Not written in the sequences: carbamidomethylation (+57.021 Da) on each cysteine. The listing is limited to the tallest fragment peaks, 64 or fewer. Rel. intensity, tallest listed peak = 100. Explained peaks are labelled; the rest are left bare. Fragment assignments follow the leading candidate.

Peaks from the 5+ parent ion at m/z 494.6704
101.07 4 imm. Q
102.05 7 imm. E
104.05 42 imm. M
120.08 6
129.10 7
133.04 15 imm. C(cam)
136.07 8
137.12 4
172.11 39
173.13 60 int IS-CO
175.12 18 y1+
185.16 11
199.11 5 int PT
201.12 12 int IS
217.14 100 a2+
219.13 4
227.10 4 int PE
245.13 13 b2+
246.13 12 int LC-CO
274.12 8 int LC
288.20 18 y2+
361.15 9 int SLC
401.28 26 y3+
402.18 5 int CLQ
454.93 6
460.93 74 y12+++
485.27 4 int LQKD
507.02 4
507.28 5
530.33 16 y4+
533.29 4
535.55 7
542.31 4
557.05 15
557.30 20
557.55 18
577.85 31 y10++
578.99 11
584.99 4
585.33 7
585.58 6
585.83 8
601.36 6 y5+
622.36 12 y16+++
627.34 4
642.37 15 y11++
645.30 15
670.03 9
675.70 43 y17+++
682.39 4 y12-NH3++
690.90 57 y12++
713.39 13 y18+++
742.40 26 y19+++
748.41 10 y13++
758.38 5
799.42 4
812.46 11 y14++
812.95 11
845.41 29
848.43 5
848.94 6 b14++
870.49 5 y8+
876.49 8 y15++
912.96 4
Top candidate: MISLCLQKDPEKRPTAAELLR
Probability correct: 99%
Other possibilities: none
Mods: only the fixed ones | Formula: C106H185N31O32S2 | Theoretical neutral mass: 2468.3243 Da | Species: Homo sapiens | Neutral mass: 2468.316 Da | Residues the ladder does not order: M1-I2, K12-R13, T15-A16

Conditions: Organism of origin: Homo sapiens. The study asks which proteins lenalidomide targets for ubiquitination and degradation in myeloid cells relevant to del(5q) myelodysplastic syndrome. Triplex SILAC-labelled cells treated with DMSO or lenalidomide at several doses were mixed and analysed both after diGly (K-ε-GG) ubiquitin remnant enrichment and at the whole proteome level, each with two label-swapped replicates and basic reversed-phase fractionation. Sample conditions: extract: whole proteome; method: triplex SILAC (light/medium/heavy), basic reversed-phase fractionation, Q Exactive; silac mix: light lenalidomide 1 uM, medium lenalidomide 10 uM, heavy DMSO; fraction: 19. Protease used: trypsin. The fragmentation method was HCD.